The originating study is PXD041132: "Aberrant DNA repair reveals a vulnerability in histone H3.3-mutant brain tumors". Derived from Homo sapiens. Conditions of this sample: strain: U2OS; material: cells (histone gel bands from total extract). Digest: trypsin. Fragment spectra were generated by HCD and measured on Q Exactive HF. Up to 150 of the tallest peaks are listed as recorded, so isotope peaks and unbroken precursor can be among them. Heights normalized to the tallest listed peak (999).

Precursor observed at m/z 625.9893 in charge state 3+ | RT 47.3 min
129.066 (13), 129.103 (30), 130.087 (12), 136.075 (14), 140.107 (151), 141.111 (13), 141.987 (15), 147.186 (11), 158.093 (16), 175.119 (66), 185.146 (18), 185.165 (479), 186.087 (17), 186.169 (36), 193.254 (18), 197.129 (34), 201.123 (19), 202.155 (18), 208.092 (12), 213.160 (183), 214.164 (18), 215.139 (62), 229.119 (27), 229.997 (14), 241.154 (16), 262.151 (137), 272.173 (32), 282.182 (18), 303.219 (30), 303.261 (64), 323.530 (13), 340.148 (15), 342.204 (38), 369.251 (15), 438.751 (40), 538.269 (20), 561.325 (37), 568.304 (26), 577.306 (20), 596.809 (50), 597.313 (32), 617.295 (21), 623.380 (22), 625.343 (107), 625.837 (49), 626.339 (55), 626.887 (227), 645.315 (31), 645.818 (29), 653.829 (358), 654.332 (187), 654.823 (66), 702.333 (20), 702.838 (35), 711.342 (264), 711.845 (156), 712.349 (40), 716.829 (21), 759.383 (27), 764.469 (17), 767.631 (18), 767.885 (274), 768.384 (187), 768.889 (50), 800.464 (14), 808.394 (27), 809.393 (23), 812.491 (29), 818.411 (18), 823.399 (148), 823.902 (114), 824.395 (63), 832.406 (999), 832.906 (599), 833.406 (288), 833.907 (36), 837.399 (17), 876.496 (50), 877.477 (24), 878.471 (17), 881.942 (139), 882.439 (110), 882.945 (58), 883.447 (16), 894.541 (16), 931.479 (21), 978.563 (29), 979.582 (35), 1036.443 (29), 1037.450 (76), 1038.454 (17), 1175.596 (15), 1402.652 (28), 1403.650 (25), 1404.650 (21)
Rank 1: LVEIDNGK(prop)QREFESR, 0.90
Mass error: -1.4 ppm; From protein: Prelamin-A/C (LMNA, P02545); Residues: 226-240; Protein's organism: Homo sapiens
Fragment ions:
| m/z | ion |
|---|---|
| 158.09 | y1-NH3 |
| 175.12 | y1 |
| 185.17 | a2 |
| 186.17 | a2 iso1 |
| 201.12 | VE-CO internal |
| 213.16 | b2 |
| 214.16 | b2 iso1 |
| 229.12 | VE internal |
| 262.15 | y2 |
| 342.20 | b3 |
| 538.27 | y4 |
| 568.30 | y8++ |
| 596.81 | y9++ |
| 597.31 | y9++ iso1 |
| 645.32 | y10-NH3++ |
| 645.82 | y10-NH3++ iso1 |
| 653.83 | y10++ |
| 654.33 | y10++ iso1 |
| 702.33 | y11-H2O++ |
| 702.84 | y11-NH3++ |
| 711.34 | y11++ |
| 711.85 | y11++ iso1 |
| 712.35 | y11++ iso2 |
| 767.89 | y12++ |
| 768.38 | y12++ iso1 |
| 768.89 | y12++ iso2 |
| 823.40 | y6 |
| 824.40 | y6 iso1 |
| 832.41 | y13++ |
| 832.91 | y13++ iso1 |
| 833.41 | y13++ iso2 |
| 833.91 | y13++ iso3 |
| 881.94 | y14++ |
| 882.44 | y14++ iso1 |
| 882.95 | y14++ iso2 |
| 883.45 | y14++ iso3 |
| 1175.60 | y9-NH3 |